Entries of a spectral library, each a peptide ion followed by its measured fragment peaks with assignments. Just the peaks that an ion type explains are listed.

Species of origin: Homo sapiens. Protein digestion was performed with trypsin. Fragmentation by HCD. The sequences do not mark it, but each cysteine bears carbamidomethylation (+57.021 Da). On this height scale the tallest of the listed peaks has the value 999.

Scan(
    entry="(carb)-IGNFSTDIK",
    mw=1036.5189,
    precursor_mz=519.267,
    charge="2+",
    mass_to_charge=[147.113,157.097,172.072,214.119,234.124,260.197,262.118,304.113,311.135,319.140,328.161,375.224,406.171,451.181,458.260,475.229,476.273,563.303,710.372,807.388,824.414,863.423,864.410,881.436],
    abundance=[111,209,36,51,39,264,28,56,24,42,40,83,20,61,20,25,125,338,256,51,166,42,274,999],
    annotation=["y1","b1","internal GN","b2","internal NF-28","y2","internal NF","internal STD","b3-17","internal GNF","b3","y3","internal GNFS","internal FSTD","y4-18","b4","y4","y5","y6","y7-17","y7","y8-18","y8-17","y8"]
)
Reliability: 99%

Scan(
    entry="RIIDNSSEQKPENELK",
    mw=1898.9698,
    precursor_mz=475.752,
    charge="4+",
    mass_to_charge=[147.113,227.103,242.197,244.092,260.196,270.193,355.281,383.276,458.229,470.188,484.758,498.303,548.783,549.287,601.307,612.347,644.825,681.370,699.349,729.378,857.479,915.453],
    abundance=[332,85,88,80,192,436,88,499,85,221,240,749,327,357,453,724,92,80,221,999,208,83],
    annotation=["y1","internal PE","a2","internal EN","y2","b2","a3","b3","b8^2","internal PENE","y8-17^2","b4","y9-18^2","y9-18^2 isotope","y10^2","b5","y11^2","b6-18","b12^2","y6","y7","b8"]
)
Reliability: 99%

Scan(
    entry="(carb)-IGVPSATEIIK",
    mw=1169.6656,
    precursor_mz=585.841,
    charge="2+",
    mass_to_charge=[147.113,157.097,197.128,214.118,242.186,254.149,285.192,313.187,357.176,372.221,429.750,486.218,599.303,674.411,743.428,761.440,840.476,858.492,1014.580],
    abundance=[51,165,30,451,43,29,177,105,33,34,158,115,170,28,109,75,36,999,60],
    annotation=["y1","b1","internal VP","b2","y2-18","internal GVP","a3","b3","internal PSAT","y7-18^2","y8^2","internal PSATE","internal PSATEI","y6","y7-18","y7","y8-18","y8","y10"]
)
Reliability: 99%

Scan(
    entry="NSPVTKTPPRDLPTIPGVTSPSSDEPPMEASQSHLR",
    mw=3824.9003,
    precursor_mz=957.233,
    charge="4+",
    mass_to_charge=[174.086,175.117,202.081,288.201,387.151,425.261,455.194,512.294,516.194,578.283,618.302,626.809,682.326,691.331,727.385,728.394,737.010,752.906,798.423,800.441,800.948,809.452,884.403,886.493,886.989,906.964,907.213,907.466,927.922,936.024,952.730,952.980,953.229,977.544,986.547,1021.058,1021.559,1030.063,1030.565,1033.513,1058.501,1105.014,1155.559,1208.956,1223.136,1252.611,1278.652,1279.150,1287.658,1617.893],
    abundance=[18,27,26,20,62,17,20,30,70,49,21,999,59,20,49,53,42,27,71,24,31,206,67,16,29,24,37,30,19,50,50,65,72,17,55,44,74,97,135,19,25,88,182,22,69,227,23,52,273,41],
    annotation=["a2","y1","b2","y2","internal PSSD","y3","internal EPPM","y4","internal PSSDE","y10^2","y11-17^2","y11^2","y12-18^2","y12^2","y6","b7","y21^3","b14^2","y7","b15-18^2","b15-18^2 isotope","b15^2","y16^2","b17^2","b17^2 isotope","y34^4","y34^4 isotope","y34^4 2nd isotope","y17^2","b18^2","precursor-18^4","precursor-17^4","precursor-17^4 isotope","b19-18^2","b19^2","b20-18^2","b20-17^2","b20^2","b20^2 isotope","y29^3","y9","y21^2","y10","y34^3","b24^2","y11","b25-18^2","b25-17^2","b25^2","b15"]
)
Reliability: 99%